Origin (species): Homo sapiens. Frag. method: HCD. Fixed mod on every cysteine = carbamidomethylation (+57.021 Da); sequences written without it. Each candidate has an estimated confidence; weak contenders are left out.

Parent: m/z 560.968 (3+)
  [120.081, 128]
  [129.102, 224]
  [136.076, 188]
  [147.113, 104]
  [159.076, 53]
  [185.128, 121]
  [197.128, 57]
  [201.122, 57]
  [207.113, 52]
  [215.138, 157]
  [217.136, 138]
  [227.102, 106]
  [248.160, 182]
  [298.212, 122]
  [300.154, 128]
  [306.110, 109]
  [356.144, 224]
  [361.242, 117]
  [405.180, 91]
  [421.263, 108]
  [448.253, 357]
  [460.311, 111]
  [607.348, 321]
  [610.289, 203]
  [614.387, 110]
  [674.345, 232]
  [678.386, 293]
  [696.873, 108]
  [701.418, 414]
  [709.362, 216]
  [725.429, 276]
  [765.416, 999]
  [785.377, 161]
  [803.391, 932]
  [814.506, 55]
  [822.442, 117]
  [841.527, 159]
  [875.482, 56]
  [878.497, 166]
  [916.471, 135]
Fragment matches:
y1 +K 147.113
y2 +T 248.160
y3 +L 361.242
y4 +V 460.311
y5 +M[Oxidation] 607.348
y6 +A 678.386
y7 +S 765.416
y8 +I 878.497
b4 448.253
b6 +PE 674.345
b7 +E 803.391
b8 +I 916.471
y1-H2O 129.102
y6-CH4SO 614.387
y7-CH4SO 701.418
y8-CH4SO 814.506
b7-H2O 785.377
int. SA 159.076
int. LT-H2O 197.128
int. IS 201.122
int. LT 215.138
int. PE 227.102
int. SAM[Oxidation] 306.110
int. PEE 356.144
int. SAM[Oxidation]V 405.180
F immonium 120.081
Candidate peptides:
1. KTFAPEEISAM[Oxidation]VLTK	firm, 99%
PTMs: oxidation on M11; Theoretical neutral mass: 1679.8804 Da; Source protein: Endoplasmic reticulum chaperone BiP (HSPA5, P11021); Position in protein: 138-152; Precursor neutral mass: 1679.882 Da